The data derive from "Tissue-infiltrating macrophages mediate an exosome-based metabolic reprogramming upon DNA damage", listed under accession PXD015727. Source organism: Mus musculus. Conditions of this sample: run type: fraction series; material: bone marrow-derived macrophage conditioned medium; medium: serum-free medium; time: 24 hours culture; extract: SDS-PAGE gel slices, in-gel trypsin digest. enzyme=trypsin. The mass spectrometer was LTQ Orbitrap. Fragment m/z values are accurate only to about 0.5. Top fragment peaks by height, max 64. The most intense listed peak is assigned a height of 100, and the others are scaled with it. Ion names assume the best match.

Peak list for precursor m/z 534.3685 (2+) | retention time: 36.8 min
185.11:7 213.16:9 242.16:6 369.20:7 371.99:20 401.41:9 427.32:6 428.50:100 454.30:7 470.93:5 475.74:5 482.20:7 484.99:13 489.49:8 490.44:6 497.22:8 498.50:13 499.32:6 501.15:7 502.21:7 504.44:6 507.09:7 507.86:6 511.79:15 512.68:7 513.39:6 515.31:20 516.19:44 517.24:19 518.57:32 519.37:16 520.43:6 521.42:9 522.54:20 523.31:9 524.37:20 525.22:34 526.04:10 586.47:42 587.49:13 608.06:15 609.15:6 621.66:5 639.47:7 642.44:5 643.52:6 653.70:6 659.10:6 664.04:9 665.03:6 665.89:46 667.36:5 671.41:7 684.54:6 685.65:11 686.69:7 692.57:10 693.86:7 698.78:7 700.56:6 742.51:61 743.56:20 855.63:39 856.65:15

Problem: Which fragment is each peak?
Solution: a2 = 185.11, b2 = 213.16, y7²⁺ = 371.99, y3 = 401.41, y8²⁺ = 428.50, y9²⁺ = 484.99, b6-H2O = 521.42, parent-H2O²⁺ = 525.22, y5 = 586.47, y5 iso1 = 587.49, a7 = 639.47, b7 = 667.36, y6 = 685.65, y7 = 742.51, y7 iso1 = 743.56, y8 = 855.63, y8 iso1 = 856.65

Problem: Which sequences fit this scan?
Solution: VLIGVGKLLR
Confidence in the match: secure, 99%

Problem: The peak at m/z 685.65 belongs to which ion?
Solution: What appears at m/z 685.65 is y6, namely the last 6 residues (VGKLLR), charge 1+.

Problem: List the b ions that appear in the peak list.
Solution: b2 and b7.

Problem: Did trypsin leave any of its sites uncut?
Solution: Cleavage was missed after K7, for a total of 1.